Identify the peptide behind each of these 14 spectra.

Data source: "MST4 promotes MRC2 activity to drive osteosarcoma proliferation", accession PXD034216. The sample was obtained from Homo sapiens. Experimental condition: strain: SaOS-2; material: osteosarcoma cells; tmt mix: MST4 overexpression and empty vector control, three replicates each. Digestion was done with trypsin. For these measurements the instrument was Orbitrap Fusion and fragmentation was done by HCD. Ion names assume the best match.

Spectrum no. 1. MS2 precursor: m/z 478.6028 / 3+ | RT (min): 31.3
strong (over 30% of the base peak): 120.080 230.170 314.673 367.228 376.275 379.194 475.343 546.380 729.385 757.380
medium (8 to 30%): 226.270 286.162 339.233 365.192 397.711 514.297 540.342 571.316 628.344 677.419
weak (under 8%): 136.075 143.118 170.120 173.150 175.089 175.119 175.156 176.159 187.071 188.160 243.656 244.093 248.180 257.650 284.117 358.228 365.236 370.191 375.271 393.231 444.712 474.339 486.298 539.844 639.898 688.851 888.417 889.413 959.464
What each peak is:
mz,ion
376.275,y1
475.343,y2
546.380,y3
677.419,y4
367.228,b1
514.297,b2
257.650,b2^2
571.316,b3
286.162,b3^2
628.344,b4
314.673,b4^2
757.380,b5
379.194,b5^2
888.417,b6
444.712,b6^2
959.464,b7
370.191,b5-H2O^2
339.233,a1
486.298,a2
729.385,a5
187.071,internal GE
244.093,internal GGE
120.080,imm F
230.170,intact tag
889.413,b6 iso1
Assignment: [TMT6plex]-HFGGEMAVK[TMT6plex]
Confidence: secure
Close rivals: nothing close
Theoretical neutral mass: 1432.7903 Da; Mass error: -2.6 ppm; Observed mass: 1432.787 Da

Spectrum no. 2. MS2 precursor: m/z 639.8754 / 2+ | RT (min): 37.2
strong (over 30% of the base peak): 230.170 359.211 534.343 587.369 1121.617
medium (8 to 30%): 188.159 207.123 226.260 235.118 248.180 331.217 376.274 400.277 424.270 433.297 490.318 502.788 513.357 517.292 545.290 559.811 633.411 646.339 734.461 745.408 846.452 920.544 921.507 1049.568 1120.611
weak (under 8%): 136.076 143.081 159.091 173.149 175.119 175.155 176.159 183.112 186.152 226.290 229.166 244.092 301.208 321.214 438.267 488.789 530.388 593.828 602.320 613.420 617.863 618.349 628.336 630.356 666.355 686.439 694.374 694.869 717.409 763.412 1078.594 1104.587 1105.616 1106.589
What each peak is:
mz,ion
376.274,y1
433.297,y2
534.343,y3
633.411,y4
734.461,y5
920.544,y6
359.211,b1
545.290,b2
646.339,b3
745.408,b4
846.452,b5
628.336,b3-H2O
331.217,a1
517.292,a2
618.349,a3
717.409,a4
159.091,imm W
230.170,intact tag
Assignment: [TMT6plex]-EWTVTGK[TMT6plex]
Confidence: secure
Close rivals: nothing close
Theoretical neutral mass: 1277.7385 Da; Mass error: -1.8 ppm; Observed mass: 1277.736 Da

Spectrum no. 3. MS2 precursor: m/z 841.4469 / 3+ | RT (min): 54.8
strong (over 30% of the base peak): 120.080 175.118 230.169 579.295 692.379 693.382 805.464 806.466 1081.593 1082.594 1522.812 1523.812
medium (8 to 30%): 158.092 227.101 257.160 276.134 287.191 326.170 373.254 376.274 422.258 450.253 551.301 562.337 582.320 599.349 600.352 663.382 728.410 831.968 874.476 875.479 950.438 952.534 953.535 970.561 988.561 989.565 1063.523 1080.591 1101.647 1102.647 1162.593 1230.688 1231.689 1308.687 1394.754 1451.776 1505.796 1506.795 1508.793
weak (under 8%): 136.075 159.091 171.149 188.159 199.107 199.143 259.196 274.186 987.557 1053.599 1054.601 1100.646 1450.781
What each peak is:
mz,ion
376.274,y1
562.337,y3
663.382,y4
950.438,b8
1063.523,b9
1162.593,b10
120.080,imm F
159.091,imm W
230.169,intact tag
Assignment: [TMT6plex]-FASAGDDGIVVVWNAQTGEK[TMT6plex]
Confidence: probable
Close rivals: nothing close
Theoretical neutral mass: 2521.3218 Da; Mass error: -1.2 ppm; Observed mass: 2521.319 Da

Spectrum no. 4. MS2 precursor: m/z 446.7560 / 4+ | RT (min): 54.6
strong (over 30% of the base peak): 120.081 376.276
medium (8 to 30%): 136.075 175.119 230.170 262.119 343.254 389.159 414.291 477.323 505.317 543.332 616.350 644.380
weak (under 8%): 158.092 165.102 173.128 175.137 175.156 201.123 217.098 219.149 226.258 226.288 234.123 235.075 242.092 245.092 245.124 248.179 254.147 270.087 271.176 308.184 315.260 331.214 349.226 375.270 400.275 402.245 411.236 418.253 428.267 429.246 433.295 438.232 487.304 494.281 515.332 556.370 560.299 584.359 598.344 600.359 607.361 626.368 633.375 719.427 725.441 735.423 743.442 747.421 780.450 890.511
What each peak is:
mz,ion
376.276,y1
505.317,y2
633.375,y3
780.450,y4
343.254,b1
414.291,b2
543.332,b3
644.380,b4
743.442,b5
890.511,b6
487.304,y2-H2O
616.350,y3-NH3
308.184,y3-H2O^2
626.368,b4-H2O
725.441,b5-H2O
315.260,a1
173.128,internal TV-CO
201.123,internal TV
234.123,internal FN-CO
262.119,internal FN
120.081,imm F
230.170,intact tag
Assignment: [TMT6plex]-LAETVFNFQEK[TMT6plex]
Confidence: secure
Close rivals: nothing close
Theoretical neutral mass: 1782.9922 Da; Mass error: +1.5 ppm; Observed mass: 1782.995 Da

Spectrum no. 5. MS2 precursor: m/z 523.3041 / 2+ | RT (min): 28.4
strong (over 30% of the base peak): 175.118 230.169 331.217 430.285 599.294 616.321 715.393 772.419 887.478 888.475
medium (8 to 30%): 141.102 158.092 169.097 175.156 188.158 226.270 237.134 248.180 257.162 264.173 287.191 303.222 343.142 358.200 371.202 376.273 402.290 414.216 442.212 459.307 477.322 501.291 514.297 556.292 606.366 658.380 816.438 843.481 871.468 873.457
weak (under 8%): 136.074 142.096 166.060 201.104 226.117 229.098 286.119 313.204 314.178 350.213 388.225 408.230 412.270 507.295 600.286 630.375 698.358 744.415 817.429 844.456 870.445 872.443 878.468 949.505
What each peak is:
mz,ion
175.118,y1
388.225,y4
616.321,y6
358.200,y7^2
331.217,b1
430.285,b2
658.380,b4
715.393,b5
772.419,b6
158.092,y1-NH3
257.162,y2-NH3
314.178,y3-NH3
371.202,y4-NH3
599.294,y6-NH3
698.358,y7-NH3
412.270,b2-H2O
303.222,a1
402.290,a2
514.297,precursor-H2O^2
201.104,internal PM-CO
229.098,internal PM
286.119,internal PMG
343.142,internal PMGG
442.212,internal PMGGV
230.169,intact tag
Assignment: [TMT6plex]-TVPMGGVR
Confidence: secure
Close rivals: nothing close
Theoretical neutral mass: 1044.5953 Da; Mass error: -1.6 ppm; Observed mass: 1044.594 Da

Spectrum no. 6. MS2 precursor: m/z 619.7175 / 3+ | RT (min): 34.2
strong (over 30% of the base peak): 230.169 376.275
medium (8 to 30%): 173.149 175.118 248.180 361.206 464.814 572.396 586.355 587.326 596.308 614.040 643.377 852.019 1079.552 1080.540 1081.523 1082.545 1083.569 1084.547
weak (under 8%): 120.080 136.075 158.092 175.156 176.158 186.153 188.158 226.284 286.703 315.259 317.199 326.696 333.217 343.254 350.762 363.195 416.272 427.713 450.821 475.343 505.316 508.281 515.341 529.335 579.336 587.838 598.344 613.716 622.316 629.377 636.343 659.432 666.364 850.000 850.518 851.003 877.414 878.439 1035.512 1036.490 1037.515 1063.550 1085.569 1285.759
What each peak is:
mz,ion
376.275,y1
475.343,y2
572.396,y3
286.703,y3^2
343.254,b1
350.762,b2^2
464.814,b4^2
529.335,b5^2
586.355,b6^2
1285.759,b7
643.377,b7^2
315.259,a1
613.716,precursor-H2O^3
614.040,precursor-NH3^3
230.169,intact tag
Assignment: [TMT6plex]-IK[TMT6plex]VEENNPVK[TMT6plex]
Confidence: secure
Close rivals: nothing close
Theoretical neutral mass: 1856.1340 Da; Mass error: -1.8 ppm; Observed mass: 1856.131 Da

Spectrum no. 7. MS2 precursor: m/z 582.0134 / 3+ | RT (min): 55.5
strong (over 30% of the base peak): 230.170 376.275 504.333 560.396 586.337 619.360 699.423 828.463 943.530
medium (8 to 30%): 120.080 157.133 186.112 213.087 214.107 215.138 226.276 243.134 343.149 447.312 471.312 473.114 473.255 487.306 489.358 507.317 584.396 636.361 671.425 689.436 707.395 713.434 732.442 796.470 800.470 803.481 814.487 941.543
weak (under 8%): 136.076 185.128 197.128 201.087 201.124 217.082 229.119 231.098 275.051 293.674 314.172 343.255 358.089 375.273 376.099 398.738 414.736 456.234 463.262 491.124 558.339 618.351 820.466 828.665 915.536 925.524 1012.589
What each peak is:
mz,ion
376.275,y1
504.333,y2
619.360,y3
732.442,y4
803.481,y5
473.255,b2
586.337,b3
699.423,b4
828.463,b5
941.543,b6
1012.589,b7
487.306,y2-NH3
456.234,b2-NH3
558.339,a3
671.425,a4
800.470,a5
157.133,internal IA-CO
185.128,internal IA
201.124,internal LD-CO
215.138,internal EI-CO
229.119,internal LD
243.134,internal EI
314.172,internal EIA
230.170,intact tag
Assignment: [TMT6plex]-NEILEIALDQK[TMT6plex]
Confidence: secure
Close rivals: nothing close
Theoretical neutral mass: 1743.0184 Da; Mass error: -0.0 ppm; Observed mass: 1743.018 Da

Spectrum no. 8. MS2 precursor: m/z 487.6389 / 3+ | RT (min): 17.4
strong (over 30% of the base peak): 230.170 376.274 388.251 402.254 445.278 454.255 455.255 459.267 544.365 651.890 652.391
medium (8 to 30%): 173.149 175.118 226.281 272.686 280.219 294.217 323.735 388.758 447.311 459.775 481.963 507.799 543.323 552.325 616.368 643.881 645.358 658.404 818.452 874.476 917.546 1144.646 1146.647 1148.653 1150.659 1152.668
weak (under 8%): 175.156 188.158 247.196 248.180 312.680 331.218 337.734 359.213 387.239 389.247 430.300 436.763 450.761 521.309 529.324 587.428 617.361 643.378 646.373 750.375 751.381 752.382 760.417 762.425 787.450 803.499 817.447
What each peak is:
mz,ion
376.274,y1
447.311,y2
544.365,y3
272.686,y3^2
658.404,y4
787.450,y5
874.476,y6
587.428,b1
294.217,b1^2
337.734,b2^2
803.499,b3
402.254,b3^2
917.546,b4
459.267,b4^2
507.799,b5^2
543.323,b6^2
450.761,b4-NH3^2
481.963,precursor-NH3^3
230.170,intact tag
Assignment: [TMT6plex]-K[TMT6plex]SENPAK[TMT6plex]
Confidence: secure
Close rivals: nothing close
Theoretical neutral mass: 1459.8967 Da; Mass error: -1.3 ppm; Observed mass: 1459.895 Da

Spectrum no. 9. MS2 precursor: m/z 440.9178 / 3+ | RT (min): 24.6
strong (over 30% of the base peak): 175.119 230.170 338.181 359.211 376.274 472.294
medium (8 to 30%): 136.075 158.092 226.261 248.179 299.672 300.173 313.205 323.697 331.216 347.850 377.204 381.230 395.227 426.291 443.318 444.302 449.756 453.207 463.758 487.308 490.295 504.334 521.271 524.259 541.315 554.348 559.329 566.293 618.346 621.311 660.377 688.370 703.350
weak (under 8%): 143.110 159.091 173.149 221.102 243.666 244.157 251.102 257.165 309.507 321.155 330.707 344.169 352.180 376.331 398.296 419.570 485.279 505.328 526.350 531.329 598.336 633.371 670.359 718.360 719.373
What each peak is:
mz,ion
376.274,y1
504.334,y2
633.371,y3
359.211,b1
472.294,b2
559.329,b3
688.370,b4
487.308,y2-NH3
244.157,y2-NH3^2
541.315,b3-H2O
670.359,b4-H2O
331.216,a1
444.302,a2
531.329,a3
660.377,a4
230.170,intact tag
Assignment: [TMT6plex]-ELSEEQK[TMT6plex]
Confidence: secure
Close rivals: nothing close
Theoretical neutral mass: 1319.7338 Da; Mass error: -1.7 ppm; Observed mass: 1319.732 Da

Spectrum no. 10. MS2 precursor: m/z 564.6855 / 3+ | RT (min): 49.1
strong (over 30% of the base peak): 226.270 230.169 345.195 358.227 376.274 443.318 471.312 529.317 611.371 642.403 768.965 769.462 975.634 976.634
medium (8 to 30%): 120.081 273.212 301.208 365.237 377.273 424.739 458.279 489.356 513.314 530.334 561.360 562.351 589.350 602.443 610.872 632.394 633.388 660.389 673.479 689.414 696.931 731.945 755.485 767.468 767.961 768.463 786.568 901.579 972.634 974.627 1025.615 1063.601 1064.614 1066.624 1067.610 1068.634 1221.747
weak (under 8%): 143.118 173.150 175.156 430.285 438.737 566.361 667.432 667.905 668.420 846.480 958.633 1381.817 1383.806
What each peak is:
mz,ion
376.274,y1
489.356,y2
1025.615,y7
513.314,y7^2
1221.747,y9
611.371,y9^2
471.312,b2
667.432,b4
443.318,a2
230.169,intact tag
Assignment: [TMT6plex]-IQPVPVDPQIK[TMT6plex]
Confidence: probable
Close rivals: nothing close
Theoretical neutral mass: 1691.0387 Da; Mass error: -2.4 ppm; Observed mass: 1691.035 Da

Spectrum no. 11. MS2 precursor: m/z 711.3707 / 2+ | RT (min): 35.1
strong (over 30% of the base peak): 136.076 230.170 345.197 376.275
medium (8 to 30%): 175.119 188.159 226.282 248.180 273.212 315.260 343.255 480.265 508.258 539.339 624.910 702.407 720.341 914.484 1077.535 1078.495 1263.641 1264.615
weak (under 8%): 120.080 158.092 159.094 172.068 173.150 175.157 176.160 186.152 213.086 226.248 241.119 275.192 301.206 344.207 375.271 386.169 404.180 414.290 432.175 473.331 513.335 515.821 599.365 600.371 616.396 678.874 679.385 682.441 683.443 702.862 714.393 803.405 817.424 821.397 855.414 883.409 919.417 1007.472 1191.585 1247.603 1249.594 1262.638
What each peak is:
mz,ion
376.275,y1
539.339,y2
702.407,y3
817.424,y4
914.484,y5
1077.535,y6
345.197,b1
508.258,b2
720.341,b4
883.409,b5
480.265,a2
855.414,a5
702.862,precursor-NH3^2
136.076,imm Y
230.170,intact tag
Assignment: [TMT6plex]-DYPDYYK[TMT6plex]
Confidence: secure
Close rivals: nothing close
Theoretical neutral mass: 1420.7280 Da; Mass error: -0.8 ppm; Observed mass: 1420.727 Da

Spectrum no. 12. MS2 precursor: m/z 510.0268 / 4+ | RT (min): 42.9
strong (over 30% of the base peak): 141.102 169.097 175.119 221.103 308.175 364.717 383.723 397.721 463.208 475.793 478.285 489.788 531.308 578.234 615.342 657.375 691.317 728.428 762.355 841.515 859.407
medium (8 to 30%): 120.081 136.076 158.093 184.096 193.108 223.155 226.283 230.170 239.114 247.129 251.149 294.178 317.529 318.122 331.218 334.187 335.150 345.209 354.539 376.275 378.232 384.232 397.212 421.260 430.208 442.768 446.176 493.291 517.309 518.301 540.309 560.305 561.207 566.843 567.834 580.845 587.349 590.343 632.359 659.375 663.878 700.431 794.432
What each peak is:
mz,ion
175.119,y1
335.150,y2
463.208,y3
578.234,y4
691.317,y5
762.355,y6
859.407,y7
430.208,y7^2
331.218,b1
478.285,b2
615.342,b3
308.175,b3^2
728.428,b4
364.717,b4^2
841.515,b5
421.260,b5^2
489.788,b6^2
540.309,b7^2
158.093,y1-NH3
318.122,y2-NH3
446.176,y3-NH3
561.207,y4-NH3
531.308,b7-H2O^2
580.845,b8-H2O^2
587.349,a3
700.431,a4
141.102,internal PA-CO
169.097,internal PA
221.103,internal HT-H2O
223.155,internal HL-CO
239.114,internal HT
251.149,internal HL
120.081,imm F
230.170,intact tag
Assignment: [TMT6plex]-TFHLLHTVPALDQC[Carbamidomethyl]R
Confidence: secure
Close rivals: nothing close
Theoretical neutral mass: 2036.0829 Da; Mass error: -2.3 ppm; Observed mass: 2036.078 Da

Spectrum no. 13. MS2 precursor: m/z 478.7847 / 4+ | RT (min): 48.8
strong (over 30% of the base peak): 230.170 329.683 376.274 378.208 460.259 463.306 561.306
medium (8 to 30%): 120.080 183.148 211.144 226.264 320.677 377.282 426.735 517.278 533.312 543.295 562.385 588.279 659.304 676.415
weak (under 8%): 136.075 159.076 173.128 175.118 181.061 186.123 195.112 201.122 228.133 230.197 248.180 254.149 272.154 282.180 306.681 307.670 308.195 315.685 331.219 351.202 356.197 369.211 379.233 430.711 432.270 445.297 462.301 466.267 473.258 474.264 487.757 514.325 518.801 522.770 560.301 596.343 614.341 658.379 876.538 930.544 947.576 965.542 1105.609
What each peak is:
mz,ion
376.274,y1
463.306,y2
562.385,y3
676.415,y4
876.538,y6
947.576,y7
331.219,b1
460.259,b2
561.306,b3
965.542,b7
445.297,y2-H2O
930.544,y7-NH3
543.295,b3-H2O
1105.609,b9-H2O
432.270,a2
533.312,a3
159.076,internal AS
173.128,internal SL-CO
183.148,internal PL-CO
195.112,internal PP
201.122,internal SL
211.144,internal PL
228.133,internal LN
282.180,internal PLA
308.195,internal PPL
369.211,internal PLAS
379.233,internal PPLA
466.267,internal PPLAS
230.170,intact tag
Assignment: [TMT6plex]-TETPPPLASLNVSK[TMT6plex]
Confidence: secure
Close rivals: nothing close
Theoretical neutral mass: 1911.1083 Da; Mass error: +0.7 ppm; Observed mass: 1911.110 Da

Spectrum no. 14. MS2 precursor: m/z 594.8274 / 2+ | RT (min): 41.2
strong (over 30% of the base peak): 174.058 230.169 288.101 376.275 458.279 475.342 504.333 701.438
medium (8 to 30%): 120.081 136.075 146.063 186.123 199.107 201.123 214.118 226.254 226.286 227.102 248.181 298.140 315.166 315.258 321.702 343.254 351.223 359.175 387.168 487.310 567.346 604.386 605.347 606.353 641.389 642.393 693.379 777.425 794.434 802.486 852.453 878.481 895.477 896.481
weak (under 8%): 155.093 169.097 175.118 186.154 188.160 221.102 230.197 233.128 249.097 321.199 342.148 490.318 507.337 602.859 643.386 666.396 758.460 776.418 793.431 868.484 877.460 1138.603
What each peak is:
mz,ion
376.275,y1
475.342,y2
604.386,y3
701.438,y4
351.223,y4^2
802.486,y5
174.058,b1
288.101,b2
387.168,b3
146.063,a1
359.175,a3
186.123,internal NV-CO
199.107,internal TP
201.123,internal VT
214.118,internal NV
227.102,internal PE
315.166,internal NVT
230.169,intact tag
Assignment: [Acetyl]-MNVTPEVK[TMT6plex]
Confidence: secure
Close rivals: nothing close
Theoretical neutral mass: 1187.6423 Da; Mass error: -1.7 ppm; Observed mass: 1187.640 Da